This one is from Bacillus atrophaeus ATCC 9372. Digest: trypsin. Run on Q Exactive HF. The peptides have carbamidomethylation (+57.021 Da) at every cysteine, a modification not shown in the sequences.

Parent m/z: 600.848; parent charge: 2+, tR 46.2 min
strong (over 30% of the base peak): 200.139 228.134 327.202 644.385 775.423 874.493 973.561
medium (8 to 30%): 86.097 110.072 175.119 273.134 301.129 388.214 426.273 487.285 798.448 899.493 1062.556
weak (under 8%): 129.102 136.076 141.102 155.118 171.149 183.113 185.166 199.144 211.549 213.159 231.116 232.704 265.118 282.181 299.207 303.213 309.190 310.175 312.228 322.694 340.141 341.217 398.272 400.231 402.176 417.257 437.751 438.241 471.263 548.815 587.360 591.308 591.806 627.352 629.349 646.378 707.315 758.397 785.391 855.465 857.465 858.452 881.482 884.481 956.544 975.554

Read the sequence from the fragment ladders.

Taking the precursor at m/z 600.848 with its charge of 2+, we get a neutral mass of 1199.681 Da.

Stepping through the y ions from the C-terminus, beginning from water plus a proton (19.018):
y1 175.119: +156.101 = R
y2 303.213: +128.094 = K
y3 417.257: +114.044 = N
y5 587.360: +170.103 = perhaps A + V, or G + L/I (order unknown)
y6 644.385: +57.025 = G
y7 775.423: +131.038 = M
y8 874.493: +99.070 = V
y9 973.561: +99.068 = V
Last y ion to whole peptide (MH+): 227.13 = perhaps A + R, or L/I + N, or Q + V (order unknown)

The b-ion series, read from the N-terminus, with a start of 1.007 (one proton):
b2 228.134: +227.127 = perhaps A + R, or L/I + N, or Q + V (order unknown)
b3 327.202: +99.068 = V
b4 426.273: +99.071 = V

Reading, N- to C-terminus: [227.127 Da]VVMG[170.103 Da]NKR (unresolved stretches are given as masses).

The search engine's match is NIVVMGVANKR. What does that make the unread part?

227.127 Da is NI, whose residues add up to 227.127.
170.103 Da is VA, whose residues add up to 170.106.
The whole peptide comes to 1199.681 Da, against 1199.681 measured.

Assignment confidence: 0.99
Ions assigned: [(86.10, "immonium L/I"), (171.15, "internal VV-28"), (175.12, "y1"), (185.17, "internal IV-28"), (199.14, "internal VV"), (200.14, "a2"), (213.16, "internal IV"), (228.13, "b2"), (231.12, "internal VM"), (299.21, "a3"), (303.21, "y2"), (309.19, "b3-18"), (310.18, "b3-17"), (312.23, "internal IVV"), (322.69, "y6^2"), (327.20, "b3"), (388.21, "y7^2"), (400.23, "y3-17"), (417.26, "y3"), (426.27, "b4"), (437.75, "y8^2"), (471.26, "y4-17"), (487.29, "y9^2"), (587.36, "y5"), (627.35, "y6-17"), (644.39, "y6"), (758.40, "y7-17"), (775.42, "y7"), (857.47, "y8-17"), (874.49, "y8"), (973.56, "y9")]
Probably co-isolated: HYTPEQLVGR, charge 2, m/z 600.31; its peaks: b2 301.13, b3 402.18, y7 798.45, y8 899.49, y9 1062.56